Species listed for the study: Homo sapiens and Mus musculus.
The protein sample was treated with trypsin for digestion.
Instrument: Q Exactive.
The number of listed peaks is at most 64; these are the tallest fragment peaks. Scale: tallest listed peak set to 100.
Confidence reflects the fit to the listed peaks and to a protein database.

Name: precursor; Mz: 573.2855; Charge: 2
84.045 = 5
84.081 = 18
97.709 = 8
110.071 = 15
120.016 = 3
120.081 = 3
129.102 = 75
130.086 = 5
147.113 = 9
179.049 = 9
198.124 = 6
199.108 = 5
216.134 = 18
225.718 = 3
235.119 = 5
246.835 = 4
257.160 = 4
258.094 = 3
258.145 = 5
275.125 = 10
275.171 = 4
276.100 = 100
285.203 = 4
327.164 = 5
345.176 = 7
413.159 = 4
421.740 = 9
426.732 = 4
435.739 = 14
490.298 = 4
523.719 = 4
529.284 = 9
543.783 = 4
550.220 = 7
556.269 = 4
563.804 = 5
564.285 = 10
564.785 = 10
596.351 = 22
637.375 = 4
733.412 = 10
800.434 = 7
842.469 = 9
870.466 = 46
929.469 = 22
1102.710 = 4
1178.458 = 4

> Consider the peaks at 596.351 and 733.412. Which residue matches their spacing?
The residue matching the gap of 137.061 is histidine (H), residue mass 137.059.

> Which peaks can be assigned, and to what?
179.049 [y1] | 276.100 [y2] | 413.159 [y3] | 550.220 [y4] | 285.203 [b2] | 596.351 [b5] | 733.412 [b6] | 870.466 [b7] | 435.739 [b7²⁺] | 426.732 [b7-H2O²⁺] | 842.469 [a7] | 564.285 [precursor-H2O²⁺] | 235.119 [int(HP)] | 275.125 [int(HH)] | 84.081 [imm(K-NH3)] | 110.071 [imm(H)] | 564.785 [precursor-H2O²⁺ iso1]

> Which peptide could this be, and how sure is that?
KRVPDHHPC[+57.0215] 99%

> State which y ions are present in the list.
y1, y2, y3 and y4.

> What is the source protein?
T-complex protein 1 subunit beta (CCT2, P78371, Homo sapiens), residues 527 to 535 (not unique: other genes encoding it, 1).